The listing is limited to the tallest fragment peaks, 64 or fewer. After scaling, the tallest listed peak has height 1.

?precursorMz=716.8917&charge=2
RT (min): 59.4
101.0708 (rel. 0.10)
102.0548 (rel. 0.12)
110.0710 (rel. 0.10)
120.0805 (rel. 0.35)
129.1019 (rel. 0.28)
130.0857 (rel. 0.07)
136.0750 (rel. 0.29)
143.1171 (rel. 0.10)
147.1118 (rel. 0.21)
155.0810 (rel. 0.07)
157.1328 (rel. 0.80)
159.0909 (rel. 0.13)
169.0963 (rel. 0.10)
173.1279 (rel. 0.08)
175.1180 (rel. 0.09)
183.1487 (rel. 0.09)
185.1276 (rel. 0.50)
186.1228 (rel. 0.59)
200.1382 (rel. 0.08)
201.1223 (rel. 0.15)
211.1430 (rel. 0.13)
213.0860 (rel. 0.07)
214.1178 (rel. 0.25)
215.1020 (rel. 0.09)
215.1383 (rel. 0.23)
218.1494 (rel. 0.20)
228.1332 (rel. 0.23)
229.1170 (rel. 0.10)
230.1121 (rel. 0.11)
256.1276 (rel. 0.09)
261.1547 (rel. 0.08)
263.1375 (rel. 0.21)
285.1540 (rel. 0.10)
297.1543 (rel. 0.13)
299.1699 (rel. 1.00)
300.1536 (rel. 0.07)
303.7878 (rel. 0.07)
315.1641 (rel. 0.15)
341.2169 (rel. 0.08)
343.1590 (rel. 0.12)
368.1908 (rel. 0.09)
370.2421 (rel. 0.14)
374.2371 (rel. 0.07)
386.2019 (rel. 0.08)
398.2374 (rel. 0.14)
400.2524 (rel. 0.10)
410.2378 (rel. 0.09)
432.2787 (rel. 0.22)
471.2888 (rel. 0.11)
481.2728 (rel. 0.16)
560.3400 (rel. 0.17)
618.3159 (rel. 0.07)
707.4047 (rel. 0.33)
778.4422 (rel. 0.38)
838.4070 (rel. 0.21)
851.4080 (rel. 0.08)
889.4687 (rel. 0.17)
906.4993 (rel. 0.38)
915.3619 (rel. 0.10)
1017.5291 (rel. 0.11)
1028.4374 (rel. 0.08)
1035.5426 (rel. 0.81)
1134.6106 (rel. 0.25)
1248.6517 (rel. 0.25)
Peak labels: 147.1118 (y1 +K); 218.1494 (y2 +A); 432.2787 (y4 +TI); 560.3400 (y5 +Q); 707.4047 (y6 +F); 778.4422 (y7 +A); 906.4993 (y8 +Q); 1035.5426 (y9 +E); 1134.6106 (y10 +V); 1248.6517 (y11 +N); 185.1276 (b2 +AI); 299.1699 (b3 +N); 398.2374 (b4 +V); 129.1019 (y1-H2O); 130.0857 (y1-NH3); 200.1382 (y2-H2O); 201.1223 (y2-NH3); 889.4687 (y8-NH3); 1017.5291 (y9-H2O); 157.1328 (a2); 370.2421 (a4); 186.1228 (int(NV-CO)); 214.1178 (int(NV)); 215.1383 (int(TI)); 228.1332 (int(IN)); 229.1170 (int(VE)); 230.1121 (int(QT)); 343.1590 (int(NVE)); 101.0708 (imm Q); 102.0548 (imm E); 120.0805 (imm F)
Suggested sequence: AINVEQAFQTIAK
Assignment confidence: 0.99
Modifications: none
Formula: C64H105N17O20
Theoretical neutral mass: 1431.7722 Da
Mass error: -2.3 ppm
Explained intensity: 71%
Order not fixed by the main ion series: A1-I2, T10-I11

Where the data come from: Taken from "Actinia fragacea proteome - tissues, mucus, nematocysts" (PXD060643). Derived from Actinia fragacea. Digestion of the proteins employed trypsin. Mass spectrometer Q Exactive HF, fragmentation HCD.